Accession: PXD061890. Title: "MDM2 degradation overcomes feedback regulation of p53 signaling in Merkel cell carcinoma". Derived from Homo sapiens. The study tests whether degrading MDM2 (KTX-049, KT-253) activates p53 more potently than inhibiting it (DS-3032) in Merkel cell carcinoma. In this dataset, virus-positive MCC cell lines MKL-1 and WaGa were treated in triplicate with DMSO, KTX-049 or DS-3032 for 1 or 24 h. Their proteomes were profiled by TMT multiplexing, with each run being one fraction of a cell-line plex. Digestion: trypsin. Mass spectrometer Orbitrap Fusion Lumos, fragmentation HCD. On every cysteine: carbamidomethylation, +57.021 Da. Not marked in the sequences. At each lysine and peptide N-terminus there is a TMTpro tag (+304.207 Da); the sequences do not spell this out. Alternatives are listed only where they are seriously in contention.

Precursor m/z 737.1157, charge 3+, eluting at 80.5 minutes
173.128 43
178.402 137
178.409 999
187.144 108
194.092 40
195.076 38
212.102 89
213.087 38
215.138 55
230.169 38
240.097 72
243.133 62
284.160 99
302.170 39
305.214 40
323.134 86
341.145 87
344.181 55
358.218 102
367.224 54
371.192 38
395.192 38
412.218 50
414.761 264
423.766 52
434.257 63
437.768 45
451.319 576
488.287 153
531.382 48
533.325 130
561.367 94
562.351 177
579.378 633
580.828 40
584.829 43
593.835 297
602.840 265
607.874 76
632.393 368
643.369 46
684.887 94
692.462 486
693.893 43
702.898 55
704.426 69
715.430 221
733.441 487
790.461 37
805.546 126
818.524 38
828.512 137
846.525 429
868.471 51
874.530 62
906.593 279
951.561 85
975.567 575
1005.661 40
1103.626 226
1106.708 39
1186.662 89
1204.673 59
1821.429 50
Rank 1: EVVTLEQTVTLLQK
Assignment confidence: firm
Also possible: none close
Modifications: only the fixed ones
Formula: C87[13C]14H175N19[15N]4O30
Monoisotopic mass: 2208.3226 Da
Mass error: +1.2 ppm
Bond coverage: 13 of 13
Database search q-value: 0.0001
From protein: Progesterone-induced-blocking factor 1 (PIBF1, Q8WXW3)
Residues: 305-318
Organism: Homo sapiens
Residues the ladder does not order: none
Marked peaks: y1 at 451.319; y2 at 579.378; y3 at 692.462; y4 at 805.546; y5 at 906.593; y6 at 1005.661; y7 at 1106.708; b1 at 434.257; b2 at 533.325; b3 at 632.393; b4 at 733.441; b5 at 846.525; b6 at 975.567; b7 at 1103.626; b8 at 1204.673; y2-H2O at 561.367; y2-NH3 at 562.351; b4-H2O at 715.430; b5-H2O at 828.512; b8-H2O at 1186.662; a5 at 818.524; internal TL-CO at 187.144; internal TL at 215.138; internal LE at 243.133; internal TVT-H2O at 284.160; internal TVT at 302.170; internal TLE at 344.181; internal LEQ at 371.192; tag ion at 305.214